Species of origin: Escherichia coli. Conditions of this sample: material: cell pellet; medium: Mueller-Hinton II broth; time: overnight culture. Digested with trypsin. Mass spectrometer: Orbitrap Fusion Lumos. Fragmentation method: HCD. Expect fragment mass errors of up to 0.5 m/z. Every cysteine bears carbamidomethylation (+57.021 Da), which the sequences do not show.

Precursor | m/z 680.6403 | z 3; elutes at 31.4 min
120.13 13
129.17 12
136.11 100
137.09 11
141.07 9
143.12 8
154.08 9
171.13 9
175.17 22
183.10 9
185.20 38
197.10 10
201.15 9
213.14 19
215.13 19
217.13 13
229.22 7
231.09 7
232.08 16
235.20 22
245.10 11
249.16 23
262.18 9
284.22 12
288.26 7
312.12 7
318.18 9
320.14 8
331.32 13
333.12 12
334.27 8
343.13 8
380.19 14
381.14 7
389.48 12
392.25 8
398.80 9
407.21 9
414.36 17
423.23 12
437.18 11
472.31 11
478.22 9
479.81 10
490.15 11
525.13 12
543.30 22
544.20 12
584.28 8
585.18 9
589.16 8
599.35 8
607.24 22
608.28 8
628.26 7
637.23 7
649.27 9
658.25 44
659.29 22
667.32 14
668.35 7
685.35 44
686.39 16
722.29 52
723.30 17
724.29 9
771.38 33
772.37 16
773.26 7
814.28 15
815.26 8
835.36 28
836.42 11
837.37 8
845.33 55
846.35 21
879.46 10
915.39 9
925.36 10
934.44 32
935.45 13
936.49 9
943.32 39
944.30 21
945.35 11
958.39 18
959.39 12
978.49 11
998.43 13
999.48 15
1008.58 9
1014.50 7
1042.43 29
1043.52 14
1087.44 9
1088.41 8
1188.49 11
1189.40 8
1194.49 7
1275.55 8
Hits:
1. ELHGM[Oxidation]TEEVYLDEM[Oxidation]VGR	0.99
Modifications: oxidation on M5 and oxidation on M14; Elemental formula: C85H134N22O32S2; Error: +0.7 ppm; Taxon: Escherichia coli; Neutral mass: 2038.899 Da
Peak annotations: 136.11 is imm(Y), 175.17 is y1, 215.13 is a2 or y2-NH3, 232.08 is y2, 331.32 is y3, 343.13 is b6²⁺, 380.19 is b3, 437.18 is b4, 472.31 is b8²⁺, 478.22 is y4, 584.28 is b5, 589.16 is y5-H2O, 607.24 is y5, 608.28 is y5 iso1, 685.35 is b6, 686.39 is b6 iso1, 722.29 is y6, 723.30 is y6 iso1, 814.28 is b7, 815.26 is b7 iso1, 835.36 is y7, 836.42 is y7 iso1, 925.36 is b8-H2O, 943.32 is b8, 944.30 is b8 iso1, 998.43 is y8, 1042.43 is b9, 1043.52 is b9 iso1